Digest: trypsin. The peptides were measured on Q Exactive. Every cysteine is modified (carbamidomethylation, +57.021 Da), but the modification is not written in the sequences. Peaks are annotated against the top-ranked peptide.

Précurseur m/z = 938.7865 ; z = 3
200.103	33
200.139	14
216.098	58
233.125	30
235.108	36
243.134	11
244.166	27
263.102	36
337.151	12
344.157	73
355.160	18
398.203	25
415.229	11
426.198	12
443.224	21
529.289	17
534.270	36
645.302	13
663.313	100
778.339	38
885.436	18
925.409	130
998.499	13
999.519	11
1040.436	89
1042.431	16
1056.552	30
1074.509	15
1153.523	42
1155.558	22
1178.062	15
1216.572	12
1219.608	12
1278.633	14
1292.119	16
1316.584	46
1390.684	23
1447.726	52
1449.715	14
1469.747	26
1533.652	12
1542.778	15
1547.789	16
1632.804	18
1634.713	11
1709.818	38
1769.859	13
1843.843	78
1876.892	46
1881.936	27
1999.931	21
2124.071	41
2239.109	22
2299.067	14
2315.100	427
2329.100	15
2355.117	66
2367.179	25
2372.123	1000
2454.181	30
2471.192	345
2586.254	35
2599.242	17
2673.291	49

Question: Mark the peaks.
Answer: 534.27 y4; 663.31 y5; 778.34 y6; 925.41 y7; 1040.44 y8; 1153.52 y9; 1316.58 y10; 1843.84 y15; 1999.93 y16; 2315.10 y19; 2372.12 y20; 2471.19 y21; 2599.24 y22; 216.10 b3; 344.16 b4; 443.22 b5; 645.30 y5-H2O; 2355.12 y20-NH3; 1178.06 y20-NH3++; 2454.18 y21-NH3; 426.20 b5-NH3; 415.23 a5; 200.10 int. AQ; 235.11 int. DF-CO; 263.10 int. DF

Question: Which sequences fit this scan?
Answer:
1. SGAQVGPAFRPITSEYLDFDEVMER [0.99]

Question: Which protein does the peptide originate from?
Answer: Formate acetyltransferase (pflB, A0AAE6IX37, Treponema phagedenis), residues 445 to 469.

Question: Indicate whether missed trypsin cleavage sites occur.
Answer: Missed sites: 0.

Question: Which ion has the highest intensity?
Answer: At m/z 2372.123 the ion is y20, which denotes the last 20 residues (GPAFRPITSEYLDFDEVMER), charge 1+.

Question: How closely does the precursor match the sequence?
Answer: Compared with the calculated m/z (938.7850), the error amounts to +1.6 ppm.